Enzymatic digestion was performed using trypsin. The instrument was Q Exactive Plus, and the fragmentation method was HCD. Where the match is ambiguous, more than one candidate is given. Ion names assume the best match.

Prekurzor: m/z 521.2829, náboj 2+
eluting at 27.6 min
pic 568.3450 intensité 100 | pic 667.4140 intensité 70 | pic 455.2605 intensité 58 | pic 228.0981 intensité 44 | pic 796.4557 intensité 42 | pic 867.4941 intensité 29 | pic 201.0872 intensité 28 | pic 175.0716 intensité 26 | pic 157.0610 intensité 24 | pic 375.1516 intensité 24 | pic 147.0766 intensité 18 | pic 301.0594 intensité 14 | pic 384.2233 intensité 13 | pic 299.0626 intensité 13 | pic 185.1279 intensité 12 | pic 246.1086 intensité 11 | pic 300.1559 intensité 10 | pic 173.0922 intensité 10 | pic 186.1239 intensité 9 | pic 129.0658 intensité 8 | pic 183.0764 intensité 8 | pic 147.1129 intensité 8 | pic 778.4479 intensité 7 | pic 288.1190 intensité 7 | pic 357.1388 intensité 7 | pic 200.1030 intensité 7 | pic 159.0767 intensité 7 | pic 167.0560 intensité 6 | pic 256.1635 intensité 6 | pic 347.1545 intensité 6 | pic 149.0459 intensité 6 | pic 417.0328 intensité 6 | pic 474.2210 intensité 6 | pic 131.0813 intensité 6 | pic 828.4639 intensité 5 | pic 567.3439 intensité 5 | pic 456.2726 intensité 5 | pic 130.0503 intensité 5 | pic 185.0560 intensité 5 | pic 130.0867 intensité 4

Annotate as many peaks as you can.
185.1279 -> y1, 256.1635 -> y2, 384.2233 -> y3, 455.2605 -> y4, 568.3450 -> y5, 667.4140 -> y6, 796.4557 -> y7, 867.4941 -> y8, 175.0716 -> b2, 246.1086 -> b3, 375.1516 -> b4, 474.2210 -> b5, 778.4479 -> y7-H2O, 157.0610 -> b2-H2O, 228.0981 -> b3-H2O, 357.1388 -> b4-H2O, 147.0766 -> a2, 347.1545 -> a4, 131.0813 -> int. SA-CO, 159.0767 -> int. SA, 173.0922 -> int. AE-CO, 183.0764 -> int. AE-H2O, 200.1030 -> int. AQ, 201.0872 -> int. AE, 288.1190 -> int. SAE, 300.1559 -> int. AEV

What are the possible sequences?
SSAEVIAQAR(+10)
Probability: 0.99

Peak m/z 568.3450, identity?
The signal at m/z 568.3450 corresponds to y5, namely the last 5 residues (IAQAR), charge 1+.

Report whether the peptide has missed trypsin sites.
No site was missed.

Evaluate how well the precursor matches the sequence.
The theoretical value, m/z 521.2818, yields a relative error of +2.2 ppm.

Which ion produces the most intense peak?
The ion at m/z 568.3450 is y5, corresponding to the last 5 residues (IAQAR), charge 1+.